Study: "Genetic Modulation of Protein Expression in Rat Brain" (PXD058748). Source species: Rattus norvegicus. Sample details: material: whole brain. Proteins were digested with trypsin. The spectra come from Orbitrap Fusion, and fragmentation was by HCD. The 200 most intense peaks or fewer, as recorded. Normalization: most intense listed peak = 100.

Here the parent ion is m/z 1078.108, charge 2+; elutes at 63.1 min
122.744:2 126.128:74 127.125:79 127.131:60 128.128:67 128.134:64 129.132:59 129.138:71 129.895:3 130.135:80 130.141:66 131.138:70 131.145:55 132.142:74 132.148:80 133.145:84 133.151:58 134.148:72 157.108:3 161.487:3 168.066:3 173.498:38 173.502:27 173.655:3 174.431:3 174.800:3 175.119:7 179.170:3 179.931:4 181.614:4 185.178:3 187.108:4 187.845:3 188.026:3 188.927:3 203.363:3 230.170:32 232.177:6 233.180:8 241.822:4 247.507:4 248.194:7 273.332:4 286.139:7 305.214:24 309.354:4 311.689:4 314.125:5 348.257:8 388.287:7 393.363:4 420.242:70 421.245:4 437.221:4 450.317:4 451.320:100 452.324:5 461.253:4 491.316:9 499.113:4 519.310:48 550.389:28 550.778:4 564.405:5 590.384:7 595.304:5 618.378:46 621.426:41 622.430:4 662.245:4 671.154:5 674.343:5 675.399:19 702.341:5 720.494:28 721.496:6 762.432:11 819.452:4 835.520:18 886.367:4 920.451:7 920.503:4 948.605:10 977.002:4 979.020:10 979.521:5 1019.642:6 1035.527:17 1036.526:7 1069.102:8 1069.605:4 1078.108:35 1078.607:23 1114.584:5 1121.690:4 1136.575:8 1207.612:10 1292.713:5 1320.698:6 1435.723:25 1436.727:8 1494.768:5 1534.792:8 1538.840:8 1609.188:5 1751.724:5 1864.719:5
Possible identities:
- [TMTpro]-DVVGSGTDTALDVAVK[TMTpro]: 99%
Monoisotopic mass: 2154.2029 Da
Intensity explained: 84%
Cleavages seen: 15 of 15
Observed mass: 2154.201 Da
Residues the ladder does not order: none
Marked peaks: y1 at 451.32, y2 at 550.39, y3 at 621.43, y4 at 720.49, y5 at 835.52, y6 at 948.61, y7 at 1019.64, b1 at 420.24, b2 at 519.31, b3 at 618.38, b4 at 675.40, b5 at 762.43, b6 at 819.45, b7 at 920.50, b8 at 1035.53, b9 at 1136.58, b10 at 1207.61, b11 at 1320.70, b12 at 1435.72, b13 at 1534.79, a2 at 491.32, a3 at 590.38, parent-H2O²⁺ at 1069.10, parent²⁺ at 1078.11, internal DVA at 286.14, cleaved tag at 305.21, reporter ion at 126.13, reporter ion at 127.13, reporter ion at 127.13, reporter ion at 128.13, reporter ion at 128.13, reporter ion at 129.13, reporter ion at 129.14, reporter ion at 130.14, reporter ion at 130.14, reporter ion at 131.14, reporter ion at 131.15, reporter ion at 132.14, reporter ion at 132.15, reporter ion at 133.15, reporter ion at 133.15, reporter ion at 134.15, b1 iso1 at 421.25, y1 iso1 at 452.32, y3 iso1 at 622.43, y4 iso1 at 721.50, b8 iso1 at 1036.53, parent-H2O²⁺ iso1 at 1069.61, parent²⁺ iso1 at 1078.61, b12 iso1 at 1436.73